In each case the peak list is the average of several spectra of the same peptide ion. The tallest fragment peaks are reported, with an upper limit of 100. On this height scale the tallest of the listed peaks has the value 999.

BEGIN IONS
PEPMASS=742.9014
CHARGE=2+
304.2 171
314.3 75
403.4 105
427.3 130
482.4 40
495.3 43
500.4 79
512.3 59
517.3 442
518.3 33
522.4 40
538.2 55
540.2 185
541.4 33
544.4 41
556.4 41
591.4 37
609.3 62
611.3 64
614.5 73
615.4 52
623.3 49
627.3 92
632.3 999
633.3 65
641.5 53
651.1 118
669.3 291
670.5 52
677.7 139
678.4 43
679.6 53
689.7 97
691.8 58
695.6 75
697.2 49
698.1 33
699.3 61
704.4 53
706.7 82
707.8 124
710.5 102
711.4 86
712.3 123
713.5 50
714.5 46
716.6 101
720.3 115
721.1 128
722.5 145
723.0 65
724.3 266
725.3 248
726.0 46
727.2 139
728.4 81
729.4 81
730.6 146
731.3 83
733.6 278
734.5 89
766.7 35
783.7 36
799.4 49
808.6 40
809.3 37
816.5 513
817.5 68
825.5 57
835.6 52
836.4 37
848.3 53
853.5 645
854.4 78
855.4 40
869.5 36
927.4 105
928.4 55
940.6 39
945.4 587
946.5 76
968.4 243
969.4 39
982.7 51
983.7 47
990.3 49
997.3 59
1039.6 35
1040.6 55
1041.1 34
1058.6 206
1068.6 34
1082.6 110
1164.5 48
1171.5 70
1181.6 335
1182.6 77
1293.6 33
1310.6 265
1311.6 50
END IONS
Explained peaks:
| m/z | ion |
|---|---|
| 304.2 | y2 |
| 403.4 | y3 |
| 517.3 | y4 |
| 632.3 | y5 |
| 816.5 | y7 |
| 945.4 | y8 |
| 1058.6 | y9 |
| 1171.5 | y10 |
| 651.1 | y11^2+ |
| 314.3 | b3 |
| 427.3 | b4 |
| 540.2 | b5 |
| 669.3 | b6 |
| 853.5 | b8 |
| 968.4 | b9 |
| 1082.6 | b10 |
| 1181.6 | b11 |
| 1310.6 | b12 |
| 799.4 | y7-NH3 |
| 927.4 | y8-H2O |
| 1040.6 | y9-H2O |
| 522.4 | b5-H2O |
| 722.5 | b7-H2O |
| 835.6 | b8-H2O |
| 1293.6 | b12-NH3 |
| 512.3 | a5 |
| 518.3 | y4 isotope |
| 633.3 | y5 isotope |
| 817.5 | y7 isotope |
| 854.4 | b8 isotope |
| 946.5 | y8 isotope |
| 969.4 | b9 isotope |
| 1182.6 | b11 isotope |
| 1311.6 | b12 isotope |
Interpretation: IAELLEALDNVER
Conf.: high
Molecular formula: C64H109N17O23
Share of listed intensity explained: 57%

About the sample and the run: The sample was prepared from Schizosaccharomyces pombe. The technique used to fragment the peptides was CID. Fragment m/z values are accurate only to about 0.5.